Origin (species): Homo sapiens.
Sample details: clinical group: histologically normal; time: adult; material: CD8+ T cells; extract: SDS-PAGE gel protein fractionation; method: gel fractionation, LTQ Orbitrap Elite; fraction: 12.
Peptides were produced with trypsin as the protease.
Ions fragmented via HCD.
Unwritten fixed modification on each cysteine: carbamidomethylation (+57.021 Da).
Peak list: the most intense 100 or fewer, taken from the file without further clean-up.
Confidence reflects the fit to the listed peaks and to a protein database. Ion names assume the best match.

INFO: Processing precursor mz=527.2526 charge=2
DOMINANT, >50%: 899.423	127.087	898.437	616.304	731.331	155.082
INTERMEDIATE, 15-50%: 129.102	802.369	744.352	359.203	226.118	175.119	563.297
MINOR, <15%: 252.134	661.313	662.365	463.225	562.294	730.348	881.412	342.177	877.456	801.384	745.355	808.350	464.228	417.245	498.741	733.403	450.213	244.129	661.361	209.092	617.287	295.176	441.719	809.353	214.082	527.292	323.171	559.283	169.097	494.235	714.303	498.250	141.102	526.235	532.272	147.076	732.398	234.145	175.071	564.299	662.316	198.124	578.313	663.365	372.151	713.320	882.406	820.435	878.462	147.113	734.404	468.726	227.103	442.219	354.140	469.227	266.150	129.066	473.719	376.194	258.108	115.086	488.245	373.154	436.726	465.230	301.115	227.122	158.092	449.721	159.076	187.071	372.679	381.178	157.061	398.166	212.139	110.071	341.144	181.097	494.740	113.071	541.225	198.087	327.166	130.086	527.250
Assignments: a(2) = 127.087, internal GA = 129.066, internal PA-CO = 141.102, b(2) = 155.082, y(1)-NH3 = 158.092, internal AN(+0.98)-CO = 159.076, internal PA = 169.097, y(1) = 175.119, internal AN(+0.98) = 187.071, internal EP-H2O = 209.092, internal EP = 227.103, b(3) = 252.134, internal GAE = 258.108, internal PPA = 266.150, a(4) = 295.176, b(4) = 323.171, internal PAN(+0.98)G = 341.144, y(3)-NH3 = 342.177, y(3) = 359.203, internal PPAN(+0.98) = 381.178, y(9)++ = 450.213, y(4) = 488.245, y(10)++ = 498.741, parent++ = 527.250, internal PAN(+0.98)GAE = 541.225, y(5) = 559.283, y(6) = 616.304, y(7)-H2O = 713.320, y(7)-NH3 = 714.303, y(7) = 731.331, y(8) = 802.369, y(9)-H2O = 881.412, y(9) = 899.423
First choice: GPPAN(+0.98)GAEPSR
Match confidence: 99%
Modified residues: deamidation on N5
Chemical formula: C43H68N14O17
Precursor error: +1.9 ppm
Intensity explained: 55%
Cleavages seen: 9 of 10
Residues the ladder does not order: P9-S10
Probable co-eluting peptide: SSGSAVVSGGSR (2+, m/z 525.76): b(2) = 175.071, y(4) = 376.194, y(5) = 463.225, y(6) = 562.294, y(7) = 661.361, y(8) = 732.398